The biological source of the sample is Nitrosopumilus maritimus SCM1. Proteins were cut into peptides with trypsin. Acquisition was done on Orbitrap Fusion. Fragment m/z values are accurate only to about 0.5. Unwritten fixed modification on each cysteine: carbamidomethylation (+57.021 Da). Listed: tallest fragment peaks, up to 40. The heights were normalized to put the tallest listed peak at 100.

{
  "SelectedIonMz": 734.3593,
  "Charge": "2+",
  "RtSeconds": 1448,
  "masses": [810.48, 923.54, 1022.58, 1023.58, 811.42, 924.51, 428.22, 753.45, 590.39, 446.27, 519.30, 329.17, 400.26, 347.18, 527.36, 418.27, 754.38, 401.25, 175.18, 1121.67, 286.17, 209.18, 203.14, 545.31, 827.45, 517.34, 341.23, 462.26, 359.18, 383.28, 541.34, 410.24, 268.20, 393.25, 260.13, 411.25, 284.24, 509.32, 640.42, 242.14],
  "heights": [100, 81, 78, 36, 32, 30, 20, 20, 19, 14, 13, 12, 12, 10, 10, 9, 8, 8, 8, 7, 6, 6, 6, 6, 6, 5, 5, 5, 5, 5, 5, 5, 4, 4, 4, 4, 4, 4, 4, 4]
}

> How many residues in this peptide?
15 residues long.

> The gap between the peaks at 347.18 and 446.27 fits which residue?
The match is valine (V): gap 99.09, residue mass 99.07.

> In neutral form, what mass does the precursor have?
The m/z less the proton mass (1.00728), all multiplied by 2, is 1466.704 Da.

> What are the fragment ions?
y1 +R 175.18
y4 +ASE 462.26
y5 +G 519.30
y6 +A 590.39
y7 +Y 753.45
y8 +G 810.48
y9 +L 923.54
y10 +V 1022.58
y11 +V 1121.67
b3 +GSD 260.13
b4 +S 347.18
b5 +V 446.27
b6 +V 545.31
y2-H2O 286.17
b3-H2O 242.14
b4-H2O 329.17
b5-H2O 428.22
b6-H2O 527.36
b7-H2O 640.42
a5 418.27
a6 517.34
y7 13C 754.38
y8 13C 811.42
y9 13C 924.51
y10 13C 1023.58

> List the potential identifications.
GSDSVVLGYAGASER
Posterior probability: 99%

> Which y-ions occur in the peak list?
y1, y4, y5, y6, y7, y8, y9, y10 and y11.

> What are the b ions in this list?
b3, b4, b5 and b6.

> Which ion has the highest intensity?
Assignment for m/z 810.48: y8, i.e. the last 8 residues (GYAGASER), charge 1+.

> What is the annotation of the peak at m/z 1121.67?
Assignment for m/z 1121.67: y11, i.e. the last 11 residues (VVLGYAGASER), charge 1+.